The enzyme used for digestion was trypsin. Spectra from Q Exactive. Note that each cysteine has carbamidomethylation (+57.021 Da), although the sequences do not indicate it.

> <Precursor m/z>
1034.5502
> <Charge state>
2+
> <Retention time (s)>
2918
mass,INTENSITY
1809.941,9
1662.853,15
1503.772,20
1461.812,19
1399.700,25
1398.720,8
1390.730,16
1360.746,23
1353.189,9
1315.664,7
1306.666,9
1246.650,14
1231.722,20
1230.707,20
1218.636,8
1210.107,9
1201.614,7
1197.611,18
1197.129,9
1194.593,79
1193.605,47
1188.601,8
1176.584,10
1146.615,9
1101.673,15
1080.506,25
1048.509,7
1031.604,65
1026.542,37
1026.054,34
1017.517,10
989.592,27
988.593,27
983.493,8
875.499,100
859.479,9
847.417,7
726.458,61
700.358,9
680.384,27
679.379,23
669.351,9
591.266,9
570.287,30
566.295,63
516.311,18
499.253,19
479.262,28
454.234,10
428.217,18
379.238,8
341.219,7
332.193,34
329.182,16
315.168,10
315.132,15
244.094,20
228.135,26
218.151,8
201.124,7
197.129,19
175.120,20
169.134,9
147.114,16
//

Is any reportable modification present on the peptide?
No, nothing to report.

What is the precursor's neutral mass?
From (m/z − 1.00728) × 2 we get 2067.086 Da.

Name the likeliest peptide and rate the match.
{"KMFSNTEELLPVISFNAK": 0.99}

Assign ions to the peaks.
y1 at 147.114 | y2 at 218.151 | y3 at 332.193 | y4 at 479.262 | y5 at 566.295 | y6 at 679.379 | y8 at 875.499 | y9 at 988.593 | y10 at 1101.673 | y11 at 1230.707 | y12(2+) at 680.384 | b9 at 1080.506 | b10 at 1193.605 | y2-NH3 at 201.124 | y3-NH3 at 315.168 | b5-NH3 at 591.266 | y9+i at 989.592

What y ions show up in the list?
y1, y2, y3, y4, y5, y6, y8, y9, y10, y11 and y12.

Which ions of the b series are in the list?
b9 and b10.